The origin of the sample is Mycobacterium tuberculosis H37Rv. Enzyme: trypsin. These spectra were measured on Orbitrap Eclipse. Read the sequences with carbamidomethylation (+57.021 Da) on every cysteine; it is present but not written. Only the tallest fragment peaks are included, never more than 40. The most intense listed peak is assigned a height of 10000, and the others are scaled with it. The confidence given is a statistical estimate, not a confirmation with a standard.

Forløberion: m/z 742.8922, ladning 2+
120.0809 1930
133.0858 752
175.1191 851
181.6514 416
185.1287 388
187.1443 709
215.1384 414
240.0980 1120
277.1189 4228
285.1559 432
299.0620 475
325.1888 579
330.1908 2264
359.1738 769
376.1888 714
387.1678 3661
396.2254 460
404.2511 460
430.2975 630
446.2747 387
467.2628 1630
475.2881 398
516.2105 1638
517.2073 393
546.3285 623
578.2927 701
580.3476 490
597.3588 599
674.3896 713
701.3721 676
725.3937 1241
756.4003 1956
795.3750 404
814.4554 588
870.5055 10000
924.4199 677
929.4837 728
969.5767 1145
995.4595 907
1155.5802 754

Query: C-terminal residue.
Lysine (K).

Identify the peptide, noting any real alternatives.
{"[-17.0265]-QQFEVPVQAAIGSK": "99%"}

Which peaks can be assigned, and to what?
m/z 870.5055: y9
m/z 277.1189: int. FE
m/z 387.1678: b3
m/z 120.0809: Imm-F
m/z 516.2105: b4
m/z 467.2628: int. PVQAA
m/z 969.5767: y10
m/z 240.0980: b2
m/z 359.1738: a3
m/z 376.1888: int. FEV
m/z 674.3896: y7
m/z 546.3285: y6
m/z 325.1888: int. PVQ
m/z 580.3476: int. PVQAAI
m/z 404.2511: y4
m/z 396.2254: int. PVQA
m/z 475.2881: y5
m/z 185.1287: int. AI

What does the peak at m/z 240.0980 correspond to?
At m/z 240.0980 the ion is b2, which denotes the first 2 residues (QQ), charge 1+.

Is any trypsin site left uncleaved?
No site was missed.

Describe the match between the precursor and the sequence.
With a calculated m/z of 742.8908, the error comes to +1.9 ppm.